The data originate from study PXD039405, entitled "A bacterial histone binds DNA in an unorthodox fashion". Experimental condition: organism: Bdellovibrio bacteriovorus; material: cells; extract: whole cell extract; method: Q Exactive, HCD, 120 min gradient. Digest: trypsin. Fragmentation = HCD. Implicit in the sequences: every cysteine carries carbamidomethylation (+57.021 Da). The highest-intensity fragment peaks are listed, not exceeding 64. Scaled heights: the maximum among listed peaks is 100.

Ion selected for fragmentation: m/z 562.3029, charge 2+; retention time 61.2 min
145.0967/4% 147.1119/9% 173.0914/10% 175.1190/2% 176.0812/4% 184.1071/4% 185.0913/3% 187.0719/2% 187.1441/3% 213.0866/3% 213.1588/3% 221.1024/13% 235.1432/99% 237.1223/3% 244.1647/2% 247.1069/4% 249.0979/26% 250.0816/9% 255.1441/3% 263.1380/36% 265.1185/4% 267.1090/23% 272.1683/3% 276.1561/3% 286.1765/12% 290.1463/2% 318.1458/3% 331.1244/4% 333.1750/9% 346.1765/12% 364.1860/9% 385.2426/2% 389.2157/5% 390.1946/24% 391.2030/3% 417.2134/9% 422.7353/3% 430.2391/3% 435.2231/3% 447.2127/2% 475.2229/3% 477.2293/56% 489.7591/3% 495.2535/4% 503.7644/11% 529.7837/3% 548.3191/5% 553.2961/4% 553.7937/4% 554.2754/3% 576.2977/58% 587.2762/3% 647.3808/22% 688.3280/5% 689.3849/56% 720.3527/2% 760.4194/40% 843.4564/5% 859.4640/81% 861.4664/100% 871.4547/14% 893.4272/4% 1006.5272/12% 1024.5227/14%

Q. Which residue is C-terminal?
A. Lysine (K)

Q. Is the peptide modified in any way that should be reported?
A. Nope.

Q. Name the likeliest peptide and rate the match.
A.
1. VYTAIVSGGEK (confidence 0.99)

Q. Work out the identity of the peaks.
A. [(145.10, "internal TA-CO"), (147.11, "y1"), (173.09, "internal TA"), (187.07, "internal GE"), (213.16, "internal IV"), (235.14, "a2"), (237.12, "internal YT-CO"), (247.11, "internal YT-H2O"), (263.14, "b2"), (265.12, "internal YT"), (276.16, "y2"), (286.18, "internal TAI"), (331.12, "internal SGGE"), (333.18, "y3"), (346.18, "b3-H2O"), (364.19, "b3"), (385.24, "internal TAIV"), (390.19, "y4"), (417.21, "b4-H2O"), (435.22, "b4"), (477.23, "y5"), (503.76, "y10-H2O²⁺"), (553.30, "parent-H2O²⁺"), (553.79, "parent-NH3²⁺"), (576.30, "y6"), (647.38, "b6"), (689.38, "y7"), (760.42, "y8"), (843.46, "y9-H2O"), (861.47, "y9"), (1006.53, "y10-H2O"), (1024.52, "y10")]